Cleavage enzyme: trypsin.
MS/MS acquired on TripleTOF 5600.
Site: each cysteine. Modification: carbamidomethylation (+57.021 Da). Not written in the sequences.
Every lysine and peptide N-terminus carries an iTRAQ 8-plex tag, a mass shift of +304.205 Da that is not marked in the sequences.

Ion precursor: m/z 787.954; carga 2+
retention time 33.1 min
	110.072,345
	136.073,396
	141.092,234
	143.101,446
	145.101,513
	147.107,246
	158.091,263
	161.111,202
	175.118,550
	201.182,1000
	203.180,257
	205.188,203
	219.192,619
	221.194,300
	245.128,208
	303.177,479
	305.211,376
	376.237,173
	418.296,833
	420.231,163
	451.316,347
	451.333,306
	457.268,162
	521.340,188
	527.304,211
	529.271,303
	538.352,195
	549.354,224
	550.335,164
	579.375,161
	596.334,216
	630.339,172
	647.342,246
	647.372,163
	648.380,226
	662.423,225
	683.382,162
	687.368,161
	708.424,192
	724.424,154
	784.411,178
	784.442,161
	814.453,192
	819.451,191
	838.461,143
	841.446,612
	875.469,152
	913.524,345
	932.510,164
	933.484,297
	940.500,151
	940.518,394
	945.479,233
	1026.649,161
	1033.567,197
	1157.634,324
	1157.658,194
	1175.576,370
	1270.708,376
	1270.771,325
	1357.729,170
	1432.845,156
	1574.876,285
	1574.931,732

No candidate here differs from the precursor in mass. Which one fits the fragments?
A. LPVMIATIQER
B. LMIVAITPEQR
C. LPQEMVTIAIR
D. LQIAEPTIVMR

Which one? B, LMIVAITPEQR. How many b and y ions match? 3 for A, 9 for B, 4 for C and 3 for D.

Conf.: 99%
Matched peaks: 418.296 = b1 | 1574.931 = p | 175.118 = y1 | 303.177 = y2 | 305.211 = tag ion | 913.524 = y8 | 1157.634 = y10 | 529.271 = y4 | 158.091 = y1-17 | 662.423 = b3 | 814.453 = y7 | 521.340 = a2 | 457.268 = y8(2+)